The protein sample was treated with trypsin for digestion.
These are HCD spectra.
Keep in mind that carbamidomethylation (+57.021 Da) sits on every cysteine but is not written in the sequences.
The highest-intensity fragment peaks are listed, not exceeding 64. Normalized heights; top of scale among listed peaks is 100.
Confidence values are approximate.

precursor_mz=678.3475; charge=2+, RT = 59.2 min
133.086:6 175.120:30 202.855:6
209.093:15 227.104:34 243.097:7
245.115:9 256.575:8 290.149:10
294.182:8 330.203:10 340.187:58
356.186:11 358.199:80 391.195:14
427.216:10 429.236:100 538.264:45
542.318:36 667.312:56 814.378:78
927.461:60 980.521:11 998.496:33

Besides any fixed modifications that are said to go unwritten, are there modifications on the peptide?
Yes, it has acetylation on the N-terminus.

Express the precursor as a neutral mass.
Computed: 1354.680 Da. Method: (m/z − 1.00728) × 2.

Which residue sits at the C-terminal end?
Residue: arginine (R).

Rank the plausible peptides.
(ac)-TTLALFEFTDR
Match confidence: almost certain

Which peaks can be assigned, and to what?
175.120: y1 | 290.149: y2 | 391.195: y3 | 538.264: y4 | 667.312: y5 | 814.378: y6 | 927.461: y7 | 998.496: y8 | 245.115: b2 | 358.199: b3 | 429.236: b4 | 542.318: b5 | 227.104: b2-H2O | 340.187: b3-H2O | 330.203: a3

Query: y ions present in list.
y1, y2, y3, y4, y5, y6, y7 and y8.

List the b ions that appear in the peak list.
b2, b3, b4 and b5.